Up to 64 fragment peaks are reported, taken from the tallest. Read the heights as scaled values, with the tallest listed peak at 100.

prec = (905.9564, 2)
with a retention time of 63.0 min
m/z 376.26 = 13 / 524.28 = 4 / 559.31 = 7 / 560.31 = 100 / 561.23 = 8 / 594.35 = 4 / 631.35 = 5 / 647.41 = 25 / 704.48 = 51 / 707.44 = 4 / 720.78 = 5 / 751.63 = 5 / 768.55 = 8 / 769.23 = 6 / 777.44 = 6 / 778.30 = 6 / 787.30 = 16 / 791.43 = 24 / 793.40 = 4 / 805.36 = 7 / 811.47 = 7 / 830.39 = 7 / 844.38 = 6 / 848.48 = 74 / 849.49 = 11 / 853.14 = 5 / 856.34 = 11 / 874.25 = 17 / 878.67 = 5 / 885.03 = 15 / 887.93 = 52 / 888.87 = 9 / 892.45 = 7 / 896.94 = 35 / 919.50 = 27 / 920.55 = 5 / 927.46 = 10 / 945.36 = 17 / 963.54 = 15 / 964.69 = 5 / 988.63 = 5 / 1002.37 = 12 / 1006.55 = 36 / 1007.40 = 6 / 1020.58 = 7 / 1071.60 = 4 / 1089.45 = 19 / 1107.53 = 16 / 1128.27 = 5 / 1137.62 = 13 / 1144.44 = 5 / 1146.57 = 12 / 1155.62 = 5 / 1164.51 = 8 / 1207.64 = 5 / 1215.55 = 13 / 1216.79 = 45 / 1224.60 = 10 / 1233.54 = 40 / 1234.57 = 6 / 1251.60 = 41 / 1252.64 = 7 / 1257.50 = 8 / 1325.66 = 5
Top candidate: ASVLDTSMSAGSGSPSK[+229.1629] (confidence 99%)
Theoretical neutral mass: 1809.8981 Da; Error: +0.1 ppm; Bond coverage: 11 of 16; From protein: LIM and calponin homology domains-containing protein 1 (LIMCH1, Q9UPQ0)
Assigned peaks: 376.26 [y1] | 560.31 [y3] | 647.41 [y4] | 704.48 [y5] | 791.43 [y6] | 848.48 [y7] | 919.50 [y8] | 1006.55 [y9] | 1137.62 [y10] | 1224.60 [y11] | 1325.66 [y12] | 805.36 [b8] | 892.45 [b9] | 963.54 [b10] | 1020.58 [b11] | 1107.53 [b12] | 1164.51 [b13] | 1251.60 [b14] | 830.39 [y7-H2O] | 988.63 [y9-H2O] | 1207.64 [y11-NH3] | 787.30 [b8-H2O] | 945.36 [b10-H2O] | 1002.37 [b11-H2O] | 1089.45 [b12-H2O] | 1146.57 [b13-H2O] | 1233.54 [b14-H2O] | 559.31 [a6] | 896.94 [precursor-H2O^2] | 561.23 [y3 M+1] | 849.49 [y7 M+1] | 920.55 [y8 M+1] | 964.69 [b10 M+1] | 1007.40 [y9 M+1] | 1252.64 [b14 M+1]

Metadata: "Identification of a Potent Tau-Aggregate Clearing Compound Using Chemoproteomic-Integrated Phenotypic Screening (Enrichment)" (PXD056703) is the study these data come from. The sample material stems from Homo sapiens. Conditions of this sample: strain: SH-SY5Y; material: cell lysate; extract: streptavidin enrichment of probe-labelled proteins. The protease here was trypsin. The mass spectrometer used was Orbitrap Fusion Lumos, with CID as the fragmentation method. Low-resolution MS/MS; allow 0.5 m/z on fragment masses.